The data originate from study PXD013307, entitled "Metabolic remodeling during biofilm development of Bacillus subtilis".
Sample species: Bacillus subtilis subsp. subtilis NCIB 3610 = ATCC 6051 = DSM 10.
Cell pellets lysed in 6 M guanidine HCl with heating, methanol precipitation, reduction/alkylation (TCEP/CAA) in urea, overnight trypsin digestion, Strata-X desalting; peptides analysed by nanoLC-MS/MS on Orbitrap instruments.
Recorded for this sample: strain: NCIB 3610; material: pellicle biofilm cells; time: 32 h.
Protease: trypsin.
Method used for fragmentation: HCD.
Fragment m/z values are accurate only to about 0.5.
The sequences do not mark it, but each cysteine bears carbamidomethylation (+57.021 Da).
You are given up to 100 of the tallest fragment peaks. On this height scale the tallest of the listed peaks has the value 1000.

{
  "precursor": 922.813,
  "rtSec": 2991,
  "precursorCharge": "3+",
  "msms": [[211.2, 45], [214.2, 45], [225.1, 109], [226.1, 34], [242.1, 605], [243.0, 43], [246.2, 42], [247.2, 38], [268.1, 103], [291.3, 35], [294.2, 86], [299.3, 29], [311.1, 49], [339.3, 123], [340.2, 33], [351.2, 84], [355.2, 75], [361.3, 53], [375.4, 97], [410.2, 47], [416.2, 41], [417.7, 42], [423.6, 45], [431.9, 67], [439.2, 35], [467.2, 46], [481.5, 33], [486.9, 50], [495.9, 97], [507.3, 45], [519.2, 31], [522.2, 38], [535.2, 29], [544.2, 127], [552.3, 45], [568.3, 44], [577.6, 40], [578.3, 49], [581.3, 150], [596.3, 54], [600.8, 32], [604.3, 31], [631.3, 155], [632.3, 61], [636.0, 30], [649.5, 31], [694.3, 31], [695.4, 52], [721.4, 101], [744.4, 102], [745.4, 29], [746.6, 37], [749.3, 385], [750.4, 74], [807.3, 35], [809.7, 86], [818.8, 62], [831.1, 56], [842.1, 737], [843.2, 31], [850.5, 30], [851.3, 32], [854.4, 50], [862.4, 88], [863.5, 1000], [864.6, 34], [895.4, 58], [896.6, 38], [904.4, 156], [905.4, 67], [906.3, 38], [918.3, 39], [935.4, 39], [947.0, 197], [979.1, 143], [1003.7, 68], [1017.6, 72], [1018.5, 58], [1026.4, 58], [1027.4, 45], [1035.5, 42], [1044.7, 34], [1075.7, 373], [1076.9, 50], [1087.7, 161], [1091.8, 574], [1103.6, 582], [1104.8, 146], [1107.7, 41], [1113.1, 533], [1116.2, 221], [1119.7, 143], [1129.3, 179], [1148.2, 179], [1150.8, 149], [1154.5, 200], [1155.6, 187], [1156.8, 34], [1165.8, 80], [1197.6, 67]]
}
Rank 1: VFVLHGNQMQPIGAAGELCISGAGLAR
Posterior probability: 99%
Modified residues: only the fixed ones; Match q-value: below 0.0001; Protein's organism: Bacillus subtilis
Assignments:
- 246.2: y2
- 416.2: y4
- 544.2: y6
- 631.3: y7
- 744.4: y8
- 904.4: y9
- 1017.6: y10
- 596.3: b5
- 895.4: b8
- 1026.4: b9
- 749.3: b7-H2O or y16-H2O(2+)
- 1154.5: b10 or y23(2+)
- 632.3: y7 M+1
- 745.4: y8 M+1
- 896.6: b8 M+1
- 905.4: y9 M+1
- 1018.5: y10 M+1
- 1027.4: b9 M+1